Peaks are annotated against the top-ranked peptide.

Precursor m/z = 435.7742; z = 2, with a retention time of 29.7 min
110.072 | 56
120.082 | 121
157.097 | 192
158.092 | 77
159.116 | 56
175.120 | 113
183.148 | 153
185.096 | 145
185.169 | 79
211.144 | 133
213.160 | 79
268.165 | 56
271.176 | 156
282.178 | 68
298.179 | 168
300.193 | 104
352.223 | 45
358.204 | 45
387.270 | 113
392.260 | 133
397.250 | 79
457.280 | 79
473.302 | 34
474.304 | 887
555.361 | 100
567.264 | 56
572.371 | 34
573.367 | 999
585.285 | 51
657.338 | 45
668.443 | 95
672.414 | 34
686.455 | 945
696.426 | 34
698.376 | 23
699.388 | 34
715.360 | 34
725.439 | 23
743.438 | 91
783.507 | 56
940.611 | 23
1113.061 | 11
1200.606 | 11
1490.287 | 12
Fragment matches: y(1) +R at 175.120, y(3) +VL at 387.270, y(4) +S at 474.304, y(5) +V at 573.367, y(6) +L at 686.455, y(7) +P at 783.507, y(7)^2 at 392.260, b(2) +SP at 185.096, b(3) +L at 298.179, b(4) +V at 397.250, b(7) +SVL at 696.426, y(1)-NH3 at 158.092, y(2)-NH3 at 271.176, y(4)-NH3 at 457.280, y(5)-H2O at 555.361, y(6)-H2O at 668.443, a(2) at 157.097, int. PL-CO at 183.148, int. PL at 211.144, int. LV at 213.160, int. LVS at 300.193
Top hit: SPLVSVLR
Match probability: 99%
Not ruled out: none found
Calculated mass: 869.5335 Da; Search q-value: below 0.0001; Source protein: Sphingomyelin phosphodiesterase 2 (SMPD2, G1SVI3); Residues: 300-307; Organism: Oryctolagus cuniculus

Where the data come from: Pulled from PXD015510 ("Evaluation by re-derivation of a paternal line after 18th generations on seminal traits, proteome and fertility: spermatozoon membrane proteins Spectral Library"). Derived from Oryctolagus cuniculus cuniculus. The peptides come from proteins digested with trypsin. The data come from TripleTOF 5600.